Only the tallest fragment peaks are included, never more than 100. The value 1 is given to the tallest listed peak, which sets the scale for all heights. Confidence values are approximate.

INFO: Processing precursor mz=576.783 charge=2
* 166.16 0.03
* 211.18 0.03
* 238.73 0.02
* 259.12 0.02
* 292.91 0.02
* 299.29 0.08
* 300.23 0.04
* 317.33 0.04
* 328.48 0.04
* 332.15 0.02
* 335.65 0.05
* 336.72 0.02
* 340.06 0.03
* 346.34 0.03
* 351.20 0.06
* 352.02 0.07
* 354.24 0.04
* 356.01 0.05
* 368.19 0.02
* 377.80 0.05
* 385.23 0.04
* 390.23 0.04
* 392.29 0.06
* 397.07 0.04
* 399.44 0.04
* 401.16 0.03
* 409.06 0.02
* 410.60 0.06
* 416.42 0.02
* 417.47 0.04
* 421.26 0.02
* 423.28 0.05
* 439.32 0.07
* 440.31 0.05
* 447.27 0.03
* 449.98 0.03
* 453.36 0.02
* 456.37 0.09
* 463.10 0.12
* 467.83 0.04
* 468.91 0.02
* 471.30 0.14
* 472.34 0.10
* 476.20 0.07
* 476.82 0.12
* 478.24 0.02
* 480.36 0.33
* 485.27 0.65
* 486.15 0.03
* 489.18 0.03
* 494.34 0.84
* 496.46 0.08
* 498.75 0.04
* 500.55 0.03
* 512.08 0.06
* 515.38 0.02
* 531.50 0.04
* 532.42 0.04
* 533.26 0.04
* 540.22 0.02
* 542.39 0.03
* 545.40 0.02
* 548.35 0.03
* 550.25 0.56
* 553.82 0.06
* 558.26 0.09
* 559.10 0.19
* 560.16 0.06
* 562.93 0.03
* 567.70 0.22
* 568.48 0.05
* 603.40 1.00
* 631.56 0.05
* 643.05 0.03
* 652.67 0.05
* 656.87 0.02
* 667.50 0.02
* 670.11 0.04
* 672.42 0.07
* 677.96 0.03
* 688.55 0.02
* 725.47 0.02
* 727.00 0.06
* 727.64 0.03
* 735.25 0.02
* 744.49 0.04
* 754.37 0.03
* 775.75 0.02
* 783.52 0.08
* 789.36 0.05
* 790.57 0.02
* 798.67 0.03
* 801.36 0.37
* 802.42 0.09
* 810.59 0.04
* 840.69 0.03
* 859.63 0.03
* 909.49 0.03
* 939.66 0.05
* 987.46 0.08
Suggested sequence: GRGGAGFPTWF, confident
Modified residues: none
Formula: C55H73N15O13
Calculated mass: 1151.5512 Da
Share of listed intensity explained: 42%
Backbone bonds with an ion: 5 of 10
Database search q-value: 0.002
Cleavage: one end was not made by the enzyme
Stretches of unproven order: G1-A5, P8-T9
Peak identities: 166.16 [y1], 352.02 [y2], 456.37 [b6], 494.34 [b10(2+)], 550.25 [y4], 567.70 [precursor-H2O(2+)], 603.40 [b7], 754.37 [y6], 783.52 [b9-H2O], 801.36 [b9], 802.42 [b9 isotope], 987.46 [b10]

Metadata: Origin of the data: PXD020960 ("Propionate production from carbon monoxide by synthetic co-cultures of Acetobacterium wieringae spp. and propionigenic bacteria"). Organisms in this study: Acetobacterium wieringae and Anaerotignum neopropionicum DSM 3847. Sample conditions: strain: Acetobacterium wieringae strain JM + Anaerotignum neopropionicum DSM 3847; material: cell pellet; treatment: carbon monoxide with 20 mM acetate; medium: basal medium with 1 mM formate, 0.1 g/L yeast extract, 20 mM acetate, CO/N2/CO2 (50:30:20) headspace; time: day 4; extract: SDS lysate, in-gel trypsin digest; fraction: gel slice 2. Protease: trypsin. Fragmentation: CID; instrument: LTQ Orbitrap. Fragment masses are of low resolution, good to about 0.5 m/z.